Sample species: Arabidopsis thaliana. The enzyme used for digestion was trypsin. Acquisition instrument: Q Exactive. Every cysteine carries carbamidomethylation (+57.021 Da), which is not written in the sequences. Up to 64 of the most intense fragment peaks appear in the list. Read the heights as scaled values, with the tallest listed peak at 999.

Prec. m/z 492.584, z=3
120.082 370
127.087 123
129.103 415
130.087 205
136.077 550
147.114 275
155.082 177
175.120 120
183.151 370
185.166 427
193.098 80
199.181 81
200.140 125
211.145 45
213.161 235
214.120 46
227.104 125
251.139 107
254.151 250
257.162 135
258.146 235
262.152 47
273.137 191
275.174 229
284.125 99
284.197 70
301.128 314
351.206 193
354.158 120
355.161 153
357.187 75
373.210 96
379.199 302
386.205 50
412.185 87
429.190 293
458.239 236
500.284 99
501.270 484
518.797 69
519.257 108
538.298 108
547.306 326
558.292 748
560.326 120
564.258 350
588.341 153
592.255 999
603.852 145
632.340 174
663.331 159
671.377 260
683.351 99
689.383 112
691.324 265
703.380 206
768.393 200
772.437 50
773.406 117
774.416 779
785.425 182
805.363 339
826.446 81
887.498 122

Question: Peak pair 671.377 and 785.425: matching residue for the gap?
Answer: gap=114.048; residue=asparagine (N); residue mass=114.043

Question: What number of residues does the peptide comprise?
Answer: 13 amino acid residues.

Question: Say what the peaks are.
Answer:
147.114 → y1
275.174 → y2
501.270 → y4
251.139 → y4++
558.292 → y5
671.377 → y6
785.425 → y7
301.128 → b2
429.190 → b4
592.255 → b5
691.324 → b6
805.363 → b7
129.103 → y1-H2O
130.087 → y1-NH3
257.162 → y2-H2O
258.146 → y2-NH3
386.205 → y3-H2O
768.393 → y7-NH3
354.158 → b3-H2O
273.137 → a2
564.258 → a5
663.331 → a6
127.087 → internal GP-CO
155.082 → internal GP
214.120 → internal VN
227.104 → internal PE
284.125 → internal GPE
355.161 → internal PEQ
412.185 → internal GPEQ
136.077 → imm Y

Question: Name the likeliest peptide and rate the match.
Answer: HYAGYVNLGPEQK
Match probability: 0.99

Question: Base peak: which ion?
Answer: That's b5 at m/z 592.255, in other words the first 5 residues (HYAGY), charge 1+.

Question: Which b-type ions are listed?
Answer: b2, b4, b5, b6 and b7.